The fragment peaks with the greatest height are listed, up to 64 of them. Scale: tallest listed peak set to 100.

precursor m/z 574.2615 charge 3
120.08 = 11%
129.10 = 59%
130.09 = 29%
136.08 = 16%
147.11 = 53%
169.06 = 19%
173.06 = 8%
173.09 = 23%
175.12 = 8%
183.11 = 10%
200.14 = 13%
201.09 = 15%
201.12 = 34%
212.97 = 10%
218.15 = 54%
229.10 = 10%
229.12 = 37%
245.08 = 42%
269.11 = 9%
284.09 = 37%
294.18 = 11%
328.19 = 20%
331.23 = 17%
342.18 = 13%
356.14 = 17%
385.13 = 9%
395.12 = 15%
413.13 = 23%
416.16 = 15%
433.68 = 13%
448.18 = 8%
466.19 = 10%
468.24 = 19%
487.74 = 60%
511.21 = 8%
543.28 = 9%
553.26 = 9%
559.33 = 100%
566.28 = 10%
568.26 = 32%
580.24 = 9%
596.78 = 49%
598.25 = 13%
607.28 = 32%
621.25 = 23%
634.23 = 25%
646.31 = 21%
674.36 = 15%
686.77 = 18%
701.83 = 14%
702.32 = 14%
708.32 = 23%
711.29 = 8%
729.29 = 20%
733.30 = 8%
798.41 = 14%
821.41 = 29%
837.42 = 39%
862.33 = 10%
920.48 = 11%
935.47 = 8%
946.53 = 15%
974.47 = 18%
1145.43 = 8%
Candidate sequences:
- QGDEVSMHYDPMIAK | near certain, 99%
Modified residues: none
Chemical formula: C73H113N19O25S2
Mass error: +1.8 ppm
Cleavages seen: 10 of 14
From protein: Methylcrotonoyl-CoA carboxylase subunit alpha, mitochondrial (MCCC1, E1BGC1)
Position in protein: 446-460
Order not shown by the fragments: Q1-E4, P11-M12
Ion assignments:
147.11	y1
218.15	y2
331.23	y3
559.33	y5
674.36	y6
837.42	y7
974.47	y8
487.74	y8^2
553.26	y9^2
596.78	y10^2
646.31	y11^2
129.10	y1-18
130.09	y1-17
200.14	y2-18
201.12	y2-17
701.83	y12-18^2
702.32	y12-17^2
169.06	b2-17
284.09	b3-17
413.13	b4-17
511.21	b5-18
598.25	b6-18
729.29	b7-18
433.68	b8-18^2
1145.43	b10-17
621.25	b11-18^2
686.77	b12-18^2
568.26	parent-18^3
173.06	int. GD
229.10	int. PM
245.08	int. DE
269.11	int. MH
342.18	int. PMI
356.14	int. SMH
416.16	int. HYD
136.08	Y immonium
Probable co-eluting peptide: DLVLTPEM(+15.99)SK, 2+, precursor 574.80. Ions: b2 229.12, b3 328.19, y5 607.28, y6 708.32, y7 821.41, y8 920.48

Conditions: Organism(s): Bos taurus. Conditions of this sample: strain: German Holstein; material: kidney cortex and medulla; medium: total mixed ration, 15% crude protein. The protease used was trypsin. Data were collected on Q Exactive HF.